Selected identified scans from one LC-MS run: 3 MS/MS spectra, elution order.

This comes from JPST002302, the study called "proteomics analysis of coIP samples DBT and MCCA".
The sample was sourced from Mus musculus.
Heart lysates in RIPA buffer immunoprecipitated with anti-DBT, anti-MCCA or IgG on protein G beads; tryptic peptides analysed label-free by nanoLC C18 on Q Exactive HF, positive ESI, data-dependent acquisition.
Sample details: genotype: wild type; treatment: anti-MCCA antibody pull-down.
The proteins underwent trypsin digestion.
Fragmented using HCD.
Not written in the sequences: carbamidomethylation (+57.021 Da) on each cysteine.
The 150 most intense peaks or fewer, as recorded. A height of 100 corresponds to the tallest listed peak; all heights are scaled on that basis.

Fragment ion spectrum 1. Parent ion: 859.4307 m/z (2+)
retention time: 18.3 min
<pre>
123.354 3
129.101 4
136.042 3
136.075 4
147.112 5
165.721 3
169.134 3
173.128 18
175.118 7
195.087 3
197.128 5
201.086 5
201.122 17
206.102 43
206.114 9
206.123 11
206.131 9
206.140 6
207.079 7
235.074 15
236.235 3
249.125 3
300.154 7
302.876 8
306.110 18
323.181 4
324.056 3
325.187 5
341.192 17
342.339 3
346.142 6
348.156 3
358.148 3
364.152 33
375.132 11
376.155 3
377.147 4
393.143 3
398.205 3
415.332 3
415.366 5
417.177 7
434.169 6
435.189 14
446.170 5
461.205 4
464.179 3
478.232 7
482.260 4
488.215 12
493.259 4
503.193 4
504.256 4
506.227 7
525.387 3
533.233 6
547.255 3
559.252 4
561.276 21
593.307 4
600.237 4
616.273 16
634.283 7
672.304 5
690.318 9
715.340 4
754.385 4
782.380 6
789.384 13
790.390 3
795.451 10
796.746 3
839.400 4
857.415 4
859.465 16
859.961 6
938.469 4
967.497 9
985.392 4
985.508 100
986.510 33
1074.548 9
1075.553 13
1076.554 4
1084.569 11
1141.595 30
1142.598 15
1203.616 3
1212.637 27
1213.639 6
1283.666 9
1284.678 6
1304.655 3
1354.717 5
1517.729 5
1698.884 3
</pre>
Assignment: SIM[Dioxidation]AAAGVPVVEGYHGK (confidence 90%)
Precursor error: -2.1 ppm
Explained intensity: 66%
Taxon: Mus musculus
Fragment assignments:
ion	m/z
y1	147.112
y3	341.192
y4	504.256
y5	561.276
y6	690.318
y7	789.384
y9	985.508
y9 2+	493.259
y10	1084.569
y11	1141.595
y12	1212.637
y13	1283.666
y14	1354.717
y15	1517.729
b2	201.122
b3	364.152
b4	435.189
b5	506.227
b7	634.283
y1-H2O	129.101
y3-H2O	323.181
y6-H2O	672.304
y9-H2O	967.497
b3-H2O	346.142
b4-H2O	417.177
b5-H2O	488.215
b6-H2O	559.252
b7-H2O	616.273
b8-H2O	715.340
a2	173.128
a5	478.232
internal VP-CO	169.134
internal HG	195.087
internal VP	197.128
internal M[Dioxidation]A-CO	207.079
internal M[Dioxidation]A	235.074
internal M[Dioxidation]AA	306.110
internal AGVP	325.187
internal IM[Dioxidation]A	348.156
internal GYH	358.148
internal M[Dioxidation]AAA	377.147
internal PVVEG	482.260
Imm-Y	136.075
y7 13C	790.390
y9 13C	986.510
y11 13C	1142.598
y12 13C	1213.639
y13 13C	1284.678

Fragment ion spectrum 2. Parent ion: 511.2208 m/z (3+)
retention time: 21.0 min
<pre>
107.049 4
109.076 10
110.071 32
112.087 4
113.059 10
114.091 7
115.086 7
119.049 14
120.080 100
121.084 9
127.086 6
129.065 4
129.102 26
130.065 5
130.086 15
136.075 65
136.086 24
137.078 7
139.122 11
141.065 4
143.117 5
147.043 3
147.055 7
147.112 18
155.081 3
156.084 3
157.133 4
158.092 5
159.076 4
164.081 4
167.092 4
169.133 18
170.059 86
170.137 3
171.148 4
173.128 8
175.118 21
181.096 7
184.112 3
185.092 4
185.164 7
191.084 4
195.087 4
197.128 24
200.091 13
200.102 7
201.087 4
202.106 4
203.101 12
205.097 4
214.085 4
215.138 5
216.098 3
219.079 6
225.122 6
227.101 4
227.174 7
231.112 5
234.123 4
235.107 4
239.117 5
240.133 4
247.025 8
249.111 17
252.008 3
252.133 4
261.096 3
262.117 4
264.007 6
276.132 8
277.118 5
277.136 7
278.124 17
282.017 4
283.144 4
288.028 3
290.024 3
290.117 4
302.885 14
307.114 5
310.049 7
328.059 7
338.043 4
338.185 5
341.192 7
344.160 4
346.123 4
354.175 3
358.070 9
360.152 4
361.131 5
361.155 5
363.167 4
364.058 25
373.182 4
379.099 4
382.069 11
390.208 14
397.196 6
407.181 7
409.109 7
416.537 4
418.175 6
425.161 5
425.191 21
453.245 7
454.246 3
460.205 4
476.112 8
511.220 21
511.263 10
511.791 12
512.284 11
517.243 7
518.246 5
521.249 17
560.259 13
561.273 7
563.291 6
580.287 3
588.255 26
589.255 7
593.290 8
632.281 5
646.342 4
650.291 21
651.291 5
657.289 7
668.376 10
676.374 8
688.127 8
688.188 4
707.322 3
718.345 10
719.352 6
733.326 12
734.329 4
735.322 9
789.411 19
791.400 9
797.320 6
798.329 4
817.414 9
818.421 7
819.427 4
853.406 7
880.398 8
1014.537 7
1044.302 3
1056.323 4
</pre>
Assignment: [Delta:H(2)C(2)]-HNFYFM[Oxidation]EMNTR (confidence 85%)
Precursor error: +1.4 ppm
Explained intensity: 36%
Taxon: Mus musculus
Fragment assignments:
ion	m/z
y1	175.118
y3	390.208
y4	521.249
y5	650.291
y6	797.320
b1	164.081
b2	278.124
b3	425.191
b4	588.255
b5	735.322
y1-NH3	158.092
y3-NH3	373.182
y5-H2O	632.281
y6-CH4SO	733.326
y7-CH4SO	880.398
b2-NH3	261.096
b3-H2O	407.181
a1	136.086
a3	397.196
a4	560.259
precursor 3+	511.220
Imm-H	110.071
Imm-R-NH3	112.087
Imm-F	120.080
Imm-Y	136.075
Imm-F 13C	121.084
Imm-Y 13C	137.078
b4 13C	589.255
y5 13C	651.291
y6-CH4SO 13C	734.329
y6 13C	798.329

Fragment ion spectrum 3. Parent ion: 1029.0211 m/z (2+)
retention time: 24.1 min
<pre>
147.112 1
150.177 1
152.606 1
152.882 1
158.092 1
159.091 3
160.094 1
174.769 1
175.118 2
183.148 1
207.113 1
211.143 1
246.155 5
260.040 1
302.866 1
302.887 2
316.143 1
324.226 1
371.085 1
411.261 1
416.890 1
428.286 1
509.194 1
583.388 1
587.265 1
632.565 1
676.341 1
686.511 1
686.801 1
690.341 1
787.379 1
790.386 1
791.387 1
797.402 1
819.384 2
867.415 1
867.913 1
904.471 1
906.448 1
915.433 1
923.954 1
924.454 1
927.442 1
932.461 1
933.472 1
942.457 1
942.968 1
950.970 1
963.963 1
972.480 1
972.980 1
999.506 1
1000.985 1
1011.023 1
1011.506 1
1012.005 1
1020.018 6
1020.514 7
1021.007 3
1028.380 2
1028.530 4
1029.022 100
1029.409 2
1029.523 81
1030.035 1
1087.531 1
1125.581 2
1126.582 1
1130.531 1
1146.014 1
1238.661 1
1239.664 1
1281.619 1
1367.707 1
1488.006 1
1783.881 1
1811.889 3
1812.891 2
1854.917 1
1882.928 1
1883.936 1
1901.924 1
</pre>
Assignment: IPLSQEEIPLQGHAFEAR + a sodium ion in place of a proton (+21.982 Da) (site open) (confidence 90%)
Taxon: Mus musculus
Fragment assignments:
ion	m/z
y1	175.118
y2	246.155
y7	787.379
y8	915.433
y10	1125.581
y11	1238.661
y12	1367.707
y15 2+	867.415
y16 2+	923.954
y17 2+	972.480
b2	211.143
b3	324.226
b4	411.261
b6	690.341
b7	819.384
b8	932.461
b16	1811.889
b16 2+	906.448
b17	1882.928
y1-NH3	158.092
y17-NH3 2+	963.963
b9-H2O	1011.506
a2	183.148
a7	791.387
a8	904.471
precursor-H2O 2+	1020.018
precursor 2+	1029.022
y15 2+ 13C	867.913
y16 2+ 13C	924.454
b8 13C	933.472
y17 2+ 13C	972.980
precursor-H2O 2+ 13C	1020.514
precursor-H2O 2+ 13C2	1021.007
precursor 2+ 13C	1029.523
y10 13C	1126.582
y11 13C	1239.664
b16 13C	1812.891
b17 13C	1883.936